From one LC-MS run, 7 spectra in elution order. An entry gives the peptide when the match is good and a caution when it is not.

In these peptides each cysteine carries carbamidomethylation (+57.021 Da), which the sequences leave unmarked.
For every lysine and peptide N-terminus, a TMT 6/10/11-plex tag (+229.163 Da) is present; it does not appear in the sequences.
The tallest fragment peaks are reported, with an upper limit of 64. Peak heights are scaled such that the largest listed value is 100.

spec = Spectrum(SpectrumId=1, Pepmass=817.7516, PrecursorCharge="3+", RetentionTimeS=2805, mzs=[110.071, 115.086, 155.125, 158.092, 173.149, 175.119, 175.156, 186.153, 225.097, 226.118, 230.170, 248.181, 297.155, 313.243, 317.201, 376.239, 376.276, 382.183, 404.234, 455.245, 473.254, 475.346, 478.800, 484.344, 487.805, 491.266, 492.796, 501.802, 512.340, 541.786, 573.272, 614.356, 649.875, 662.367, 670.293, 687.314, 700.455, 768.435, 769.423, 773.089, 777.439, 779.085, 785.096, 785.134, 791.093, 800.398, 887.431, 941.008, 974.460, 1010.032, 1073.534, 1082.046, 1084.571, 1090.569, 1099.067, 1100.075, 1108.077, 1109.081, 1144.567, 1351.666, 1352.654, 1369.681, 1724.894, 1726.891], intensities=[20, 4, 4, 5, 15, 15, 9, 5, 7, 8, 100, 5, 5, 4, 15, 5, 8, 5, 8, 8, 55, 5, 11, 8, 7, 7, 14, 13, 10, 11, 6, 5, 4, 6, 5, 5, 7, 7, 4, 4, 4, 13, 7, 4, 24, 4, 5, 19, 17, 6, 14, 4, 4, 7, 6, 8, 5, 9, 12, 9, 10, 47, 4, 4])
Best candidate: SSS(+79.97)PGKPQAVSSLNSSHSR
Match confidence: secure, 99%
Precursor error: +0.4 ppm; Matched intensity: 64%; Taxon: Homo sapiens; Neutral mass: 2450.233 Da
Fragment matches: 175.119 is y1, 573.272 is y5, 687.314 is y6, 800.398 is y7, 887.431 is y8, 974.460 is y9, 1073.534 is y10, 1144.567 is y11, 1369.681 is y13, 941.008 is y16^2, 317.201 is b1, 404.234 is b2, 541.786 is b6^2, 158.092 is y1-NH3, 382.183 is y3-NH3, 670.293 is y6-NH3, 1351.666 is y13-H2O, 1352.654 is y13-NH3, 473.254 is b3-H3PO4, 492.796 is b6-H3PO4^2, 777.439 is b12-H3PO4^2, 376.239 is a2, 785.096 is precursor-H3PO4^3, 225.097 is int. SH, 226.118 is int. PQ, 297.155 is int. PQA, 512.340 is int. PGK, 110.071 is immonium H, 230.170 is whole tag

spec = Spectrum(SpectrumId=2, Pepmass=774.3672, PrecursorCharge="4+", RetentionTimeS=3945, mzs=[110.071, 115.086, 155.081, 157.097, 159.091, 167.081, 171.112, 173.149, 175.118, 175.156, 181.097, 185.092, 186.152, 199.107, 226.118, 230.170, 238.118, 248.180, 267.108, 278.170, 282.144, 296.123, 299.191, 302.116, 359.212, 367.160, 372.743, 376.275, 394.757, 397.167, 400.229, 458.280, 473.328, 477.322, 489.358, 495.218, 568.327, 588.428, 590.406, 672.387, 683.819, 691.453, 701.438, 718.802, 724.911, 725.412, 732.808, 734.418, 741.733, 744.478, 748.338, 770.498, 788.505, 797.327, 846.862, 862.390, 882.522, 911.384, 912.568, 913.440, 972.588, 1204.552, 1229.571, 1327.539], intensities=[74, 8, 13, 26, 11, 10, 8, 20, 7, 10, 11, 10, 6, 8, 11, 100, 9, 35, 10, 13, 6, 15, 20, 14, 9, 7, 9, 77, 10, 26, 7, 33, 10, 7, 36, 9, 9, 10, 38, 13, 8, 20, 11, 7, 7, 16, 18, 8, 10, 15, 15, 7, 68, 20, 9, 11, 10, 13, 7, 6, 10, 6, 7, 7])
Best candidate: S(+79.97)PGSGSQSSGWHEVEPGM(+15.99)PSPTTLK
Match confidence: secure, 98%
Precursor error: -4.0 ppm; Matched intensity: 66%; Taxon: Homo sapiens; Neutral mass: 3093.440 Da
Fragment matches: 376.275 is y1, 489.358 is y2, 590.406 is y3, 691.453 is y4, 788.505 is y5, 394.757 is y5^2, 972.588 is y7, 397.167 is b1, 1327.539 is b11, 732.808 is b12^2, 797.327 is b13^2, 846.862 is b14^2, 911.384 is b15^2, 770.498 is y5-H2O, 1229.571 is b11-H3PO4, 683.819 is b12-H3PO4^2, 748.338 is b13-H3PO4^2, 862.390 is b15-H3PO4^2, 155.081 is int. PG, 157.097 is int. PS-CO, 167.081 is int. PS-H2O, 171.112 is int. PT-CO, 181.097 is int. PT-H2O, 185.092 is int. PS, 199.107 is int. PT, 267.108 is int. HE, 282.144 is int. PSP, 302.116 is int. PGM(+15.99), 495.218 is int. HEVE, 110.071 is immonium H, 159.091 is immonium W, 230.170 is whole tag

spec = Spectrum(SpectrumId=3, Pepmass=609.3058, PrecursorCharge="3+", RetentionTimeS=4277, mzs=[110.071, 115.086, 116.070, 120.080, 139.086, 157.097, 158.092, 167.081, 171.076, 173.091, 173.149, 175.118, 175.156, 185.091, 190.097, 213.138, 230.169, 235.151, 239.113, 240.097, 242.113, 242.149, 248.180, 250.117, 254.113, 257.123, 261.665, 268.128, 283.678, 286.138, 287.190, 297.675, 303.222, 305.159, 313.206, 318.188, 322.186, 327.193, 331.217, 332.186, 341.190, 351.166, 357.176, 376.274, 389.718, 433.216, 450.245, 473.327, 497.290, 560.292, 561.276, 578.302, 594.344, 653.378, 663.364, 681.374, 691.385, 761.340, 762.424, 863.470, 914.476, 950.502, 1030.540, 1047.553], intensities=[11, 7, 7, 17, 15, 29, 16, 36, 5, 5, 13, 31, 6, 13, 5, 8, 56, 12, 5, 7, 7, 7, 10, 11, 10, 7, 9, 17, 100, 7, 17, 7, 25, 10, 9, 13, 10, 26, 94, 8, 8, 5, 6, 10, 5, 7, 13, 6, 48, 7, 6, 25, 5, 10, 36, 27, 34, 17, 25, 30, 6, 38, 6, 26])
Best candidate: TPS(+79.97)PSPSTALQQFR
Match confidence: secure, 98%
Precursor error: -1.0 ppm; Matched intensity: 62%; Taxon: Homo sapiens; Neutral mass: 1824.896 Da
Fragment matches: 175.118 is y1, 322.186 is y2, 450.245 is y3, 578.302 is y4, 691.385 is y5, 762.424 is y6, 863.470 is y7, 950.502 is y8, 1047.553 is y9, 331.217 is b1, 158.092 is y1-NH3, 305.159 is y2-NH3, 433.216 is y3-NH3, 560.292 is y4-H2O, 561.276 is y4-NH3, 497.290 is b3-H3PO4, 594.344 is b4-H3PO4, 681.374 is b5-H3PO4, 761.340 is b5-H2O, 303.222 is a1, 157.097 is int. PS-CO, 167.081 is int. PS-H2O, 173.091 is int. TA, 185.091 is int. PS, 242.149 is int. LQ, 257.123 is int. QQ, 268.128 is int. PST-H2O, 286.138 is int. PST, 357.176 is int. PSTA, 120.080 is immonium F, 230.169 is whole tag

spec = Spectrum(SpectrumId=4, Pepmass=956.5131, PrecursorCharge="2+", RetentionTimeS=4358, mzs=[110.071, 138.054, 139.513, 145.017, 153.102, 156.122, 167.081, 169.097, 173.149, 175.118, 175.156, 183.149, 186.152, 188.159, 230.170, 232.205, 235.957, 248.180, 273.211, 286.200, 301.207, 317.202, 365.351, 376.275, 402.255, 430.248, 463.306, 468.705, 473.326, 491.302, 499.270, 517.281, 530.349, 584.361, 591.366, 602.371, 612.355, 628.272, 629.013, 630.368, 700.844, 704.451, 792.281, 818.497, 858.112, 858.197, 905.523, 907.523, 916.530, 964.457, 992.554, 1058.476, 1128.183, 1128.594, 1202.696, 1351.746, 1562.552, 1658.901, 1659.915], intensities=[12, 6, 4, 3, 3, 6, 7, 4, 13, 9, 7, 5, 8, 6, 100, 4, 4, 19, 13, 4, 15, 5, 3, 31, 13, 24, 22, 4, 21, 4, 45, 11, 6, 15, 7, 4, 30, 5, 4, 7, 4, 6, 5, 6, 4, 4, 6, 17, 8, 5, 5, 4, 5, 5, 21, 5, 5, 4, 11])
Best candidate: AES(+79.97)LPLSSNLQSK
Match confidence: secure, 99%
Precursor error: -0.2 ppm; Matched intensity: 57%; Taxon: Homo sapiens; Neutral mass: 1911.012 Da
Fragment matches: 376.275 is y1, 463.306 is y2, 591.366 is y3, 704.451 is y4, 818.497 is y5, 905.523 is y6, 992.554 is y7, 1202.696 is y9, 301.207 is b1, 430.248 is b2, 499.270 is b3-H3PO4, 612.355 is b4-H3PO4, 1351.746 is b11-H3PO4, 273.211 is a1, 402.255 is a2, 907.523 is precursor-H3PO4^2, 230.170 is whole tag

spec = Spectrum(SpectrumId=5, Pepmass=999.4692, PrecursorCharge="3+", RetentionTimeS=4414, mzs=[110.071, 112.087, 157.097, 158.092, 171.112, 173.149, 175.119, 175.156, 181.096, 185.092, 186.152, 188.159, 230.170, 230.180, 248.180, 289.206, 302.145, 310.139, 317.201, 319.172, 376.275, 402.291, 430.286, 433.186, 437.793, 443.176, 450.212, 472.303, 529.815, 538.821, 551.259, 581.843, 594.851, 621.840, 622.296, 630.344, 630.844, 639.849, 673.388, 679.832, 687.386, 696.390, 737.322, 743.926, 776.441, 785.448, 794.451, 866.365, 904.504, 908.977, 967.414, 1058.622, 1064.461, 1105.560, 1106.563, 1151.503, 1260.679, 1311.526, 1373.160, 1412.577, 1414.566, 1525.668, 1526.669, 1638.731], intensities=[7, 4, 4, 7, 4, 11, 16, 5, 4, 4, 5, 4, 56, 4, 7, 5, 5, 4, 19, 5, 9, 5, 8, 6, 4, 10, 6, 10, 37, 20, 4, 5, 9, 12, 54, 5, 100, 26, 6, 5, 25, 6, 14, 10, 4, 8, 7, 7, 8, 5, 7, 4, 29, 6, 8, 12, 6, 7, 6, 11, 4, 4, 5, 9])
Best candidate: SLSKS(+79.97)DSDLLTCSPTEDATMGSR
Match confidence: favoured, 80%
Lower-ranked matches: SLS(+79.97)KSDSDLLTCSPTEDATMGSR [outside chance, 10%]; SLSKSDS(+79.97)DLLTCSPTEDATMGSR [outside chance, 10%]
Same sequence; the site is what is uncertain.
Taxon: Homo sapiens; Neutral mass: 2995.386 Da
Fragment matches, taking the likeliest candidate: 175.119 is y1, 319.172 is y3, 450.212 is y4, 551.259 is y5, 622.296 is y6, 737.322 is y7, 866.365 is y8, 967.414 is y9, 1064.461 is y10, 1151.503 is y11, 1311.526 is y12, 1412.577 is y13, 1525.668 is y14, 1638.731 is y15, 317.201 is b1, 430.286 is b2, 437.793 is b4^2, 679.832 is b8^2, 158.092 is y1-NH3, 302.145 is y3-NH3, 433.186 is y4-NH3, 472.303 is b5-H3PO4^2, 1058.622 is b6-H3PO4, 529.815 is b6-H3PO4^2, 1260.679 is b8-H3PO4, 630.844 is b8-H3PO4^2, 687.386 is b9-H3PO4^2, 743.926 is b10-H3PO4^2, 794.451 is b11-H3PO4^2, 289.206 is a1, 402.291 is a2, 157.097 is int. SP-CO, 185.092 is int. SP, 443.176 is int. PTED, 112.087 is immonium R-NH3, 230.170 is whole tag, 1526.669 is y14 M+1

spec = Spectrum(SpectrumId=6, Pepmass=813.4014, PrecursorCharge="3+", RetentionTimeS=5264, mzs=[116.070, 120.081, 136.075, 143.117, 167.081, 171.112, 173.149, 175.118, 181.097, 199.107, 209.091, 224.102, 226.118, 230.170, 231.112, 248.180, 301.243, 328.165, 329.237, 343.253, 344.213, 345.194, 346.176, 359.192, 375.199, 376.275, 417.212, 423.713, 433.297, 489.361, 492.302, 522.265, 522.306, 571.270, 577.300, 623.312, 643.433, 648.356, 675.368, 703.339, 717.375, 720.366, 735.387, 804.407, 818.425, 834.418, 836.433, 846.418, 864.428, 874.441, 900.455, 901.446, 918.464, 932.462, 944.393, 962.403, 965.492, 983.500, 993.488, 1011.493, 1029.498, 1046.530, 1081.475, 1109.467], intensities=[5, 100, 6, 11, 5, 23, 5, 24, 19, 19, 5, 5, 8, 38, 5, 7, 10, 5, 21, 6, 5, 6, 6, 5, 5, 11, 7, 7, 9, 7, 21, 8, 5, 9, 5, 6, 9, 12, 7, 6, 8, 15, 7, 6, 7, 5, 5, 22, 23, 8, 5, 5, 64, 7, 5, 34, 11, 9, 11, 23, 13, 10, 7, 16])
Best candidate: VYSS(+79.97)SEFLAVQPTPTFAER
Match confidence: uncertain, 45%
Lower-ranked matches: VYS(+79.97)SSEFLAVQPTPTFAER [uncertain, 45%]; VYSSS(+79.97)EFLAVQPTPTFAER [outside chance, 5%]
Same sequence; the site is what is uncertain.
Taxon: Homo sapiens; Neutral mass: 2437.182 Da
Fragment matches, taking the likeliest candidate: 175.118 is y1, 375.199 is y3, 522.265 is y4, 623.312 is y5, 720.366 is y6, 918.464 is y8, 1046.530 is y9, 329.237 is b1, 492.302 is b2, 962.403 is b6, 1109.467 is b7, 703.339 is y6-NH3, 900.455 is y8-H2O, 901.446 is y8-NH3, 1029.498 is y9-NH3, 648.356 is b4-H3PO4, 735.387 is b5-H3PO4, 864.428 is b6-H3PO4, 944.393 is b6-H2O, 1011.493 is b7-H3PO4, 301.243 is a1, 1081.475 is a7, 143.117 is int. AV-CO, 171.112 is int. AV, 181.097 is int. PT-H2O, 199.107 is int. PT, 226.118 is int. QP, 328.165 is int. PTF-H2O, 346.176 is int. PTF, 417.212 is int. PTFA, 120.081 is immonium F, 136.075 is immonium Y, 230.170 is whole tag

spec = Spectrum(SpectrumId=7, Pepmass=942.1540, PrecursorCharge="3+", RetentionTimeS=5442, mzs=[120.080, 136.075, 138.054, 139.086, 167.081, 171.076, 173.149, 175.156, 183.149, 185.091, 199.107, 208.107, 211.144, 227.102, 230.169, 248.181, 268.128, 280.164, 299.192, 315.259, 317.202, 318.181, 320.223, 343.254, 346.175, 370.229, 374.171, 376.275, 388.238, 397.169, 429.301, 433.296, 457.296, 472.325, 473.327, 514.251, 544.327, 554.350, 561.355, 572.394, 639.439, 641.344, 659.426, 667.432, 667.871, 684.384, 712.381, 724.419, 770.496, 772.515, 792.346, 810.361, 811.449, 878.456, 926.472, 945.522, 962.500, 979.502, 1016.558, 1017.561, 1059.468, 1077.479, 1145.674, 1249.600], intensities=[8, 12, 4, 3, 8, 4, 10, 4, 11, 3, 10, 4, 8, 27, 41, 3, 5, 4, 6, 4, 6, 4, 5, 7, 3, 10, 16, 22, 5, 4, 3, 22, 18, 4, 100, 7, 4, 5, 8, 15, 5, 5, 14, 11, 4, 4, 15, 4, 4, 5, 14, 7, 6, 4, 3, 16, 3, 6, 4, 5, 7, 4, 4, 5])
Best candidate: SAPS(+79.97)SAPSTPLSTDAPEFLSVPK
Match confidence: favoured, 75%
Lower-ranked matches: SAPSS(+79.97)APSTPLSTDAPEFLSVPK [outside chance, 15%]
Same sequence; the site is what is uncertain.
Taxon: Homo sapiens; Neutral mass: 2823.440 Da
Fragment matches, taking the likeliest candidate: 376.275 is y1, 473.327 is y2, 572.394 is y3, 659.426 is y4, 772.515 is y5, 1145.674 is y8, 317.202 is b1, 388.238 is b2, 810.361 is b6, 370.229 is b2-H2O, 641.344 is b5-H3PO4, 712.381 is b6-H3PO4, 792.346 is b6-H2O, 1077.479 is b9-H2O, 457.296 is a3, 167.081 is int. PS-H2O, 183.149 is int. PL-CO, 185.091 is int. PS, 199.107 is int. TP, 211.144 is int. PL, 227.102 is int. PE, 374.171 is int. PEF, 514.251 is int. PLSTD, 120.080 is immonium F, 230.169 is whole tag

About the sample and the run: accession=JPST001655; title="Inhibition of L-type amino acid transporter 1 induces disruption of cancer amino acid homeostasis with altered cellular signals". The sample is from Homo sapiens. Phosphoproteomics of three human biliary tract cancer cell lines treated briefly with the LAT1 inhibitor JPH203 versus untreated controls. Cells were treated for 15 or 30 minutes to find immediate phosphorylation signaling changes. Recorded for this sample: material: biliary tract cancer cells; strain: KKU-100; time: 15 min; extract: Fe(III)-IMAC phosphopeptide enrichment. Protease for the digest: trypsin. Instrument for these spectra: Q Exactive.